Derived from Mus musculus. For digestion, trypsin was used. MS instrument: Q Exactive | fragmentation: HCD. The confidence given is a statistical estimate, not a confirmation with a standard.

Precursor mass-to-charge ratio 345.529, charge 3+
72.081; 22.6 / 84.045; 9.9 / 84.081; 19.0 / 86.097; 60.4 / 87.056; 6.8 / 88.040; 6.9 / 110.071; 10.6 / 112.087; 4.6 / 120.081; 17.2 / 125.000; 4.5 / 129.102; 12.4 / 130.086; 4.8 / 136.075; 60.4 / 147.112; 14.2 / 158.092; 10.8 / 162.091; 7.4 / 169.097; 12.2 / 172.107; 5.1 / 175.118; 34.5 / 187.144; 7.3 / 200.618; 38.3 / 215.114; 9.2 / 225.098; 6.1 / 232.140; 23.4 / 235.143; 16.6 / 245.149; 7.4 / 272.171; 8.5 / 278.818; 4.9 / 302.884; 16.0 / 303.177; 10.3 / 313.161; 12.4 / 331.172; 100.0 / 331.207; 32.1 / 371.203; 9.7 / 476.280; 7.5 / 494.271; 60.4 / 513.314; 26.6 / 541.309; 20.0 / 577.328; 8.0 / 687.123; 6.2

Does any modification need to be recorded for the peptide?
Modifications to report: none.

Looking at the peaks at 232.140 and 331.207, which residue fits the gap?
Taking the difference yields 99.067, in agreement with valine (V), residue mass 99.068.

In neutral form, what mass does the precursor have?
Take the m/z, subtract 1.00728, multiply what remains by 3, and you get 1033.565 Da.

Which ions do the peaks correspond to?
175.118: y1; 232.140: y2; 331.207: y3; 494.271: y4; 331.172: b3; 541.309: b5; 158.092: y1-NH3; 215.114: y2-NH3; 313.161: b3-H2O; 303.177: a3; 513.314: a5; 72.081: imm V; 86.097: imm L/I; 112.087: imm R-NH3; 136.075: imm Y

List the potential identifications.
  RSSPIYVGR (confidence 99%)

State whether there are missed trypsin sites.
After R1; 1 in total.